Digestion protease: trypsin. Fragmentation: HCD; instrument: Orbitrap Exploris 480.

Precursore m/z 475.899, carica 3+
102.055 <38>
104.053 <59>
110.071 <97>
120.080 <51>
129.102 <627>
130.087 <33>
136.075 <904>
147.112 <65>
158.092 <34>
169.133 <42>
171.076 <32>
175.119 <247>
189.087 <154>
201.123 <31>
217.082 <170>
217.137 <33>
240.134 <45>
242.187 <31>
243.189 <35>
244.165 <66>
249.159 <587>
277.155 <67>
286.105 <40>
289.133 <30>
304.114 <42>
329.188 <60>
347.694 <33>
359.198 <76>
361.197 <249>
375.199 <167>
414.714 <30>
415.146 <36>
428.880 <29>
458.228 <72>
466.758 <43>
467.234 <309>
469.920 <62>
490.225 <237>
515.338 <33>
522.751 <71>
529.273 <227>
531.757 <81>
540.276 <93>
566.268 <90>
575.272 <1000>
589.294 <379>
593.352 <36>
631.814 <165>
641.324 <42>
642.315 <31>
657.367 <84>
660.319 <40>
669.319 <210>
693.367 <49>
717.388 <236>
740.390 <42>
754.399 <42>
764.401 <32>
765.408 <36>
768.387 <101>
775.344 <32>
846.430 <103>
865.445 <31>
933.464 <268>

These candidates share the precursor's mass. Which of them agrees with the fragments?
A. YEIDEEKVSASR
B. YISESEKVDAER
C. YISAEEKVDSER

Candidate B, YISESEKVDAER. Matching b and y ions: 2 for A, 13 for B and 5 for C.

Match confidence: almost certain
Ions assigned: Imm-E (102.055), Imm-Y (136.075), y1-NH3 (158.092), y1 (175.119), int(SE-CO) (189.087), int(IS) (201.123), int(SE) (217.082), a2 (249.159), b2 (277.155), int(SES-H2O) (286.105), int(SES) (304.114), y6++ (359.198), y3 (375.199), y7-H2O++ (414.714), y8-H2O++ (458.228), y8++ (467.234), y4 (490.225), y9-H2O++ (522.751), y9++ (531.757), y10-H2O++ (566.268), y10++ (575.272), y5 (589.294), y11++ (631.814), y6 (717.388), y7 (846.430), y8 (933.464)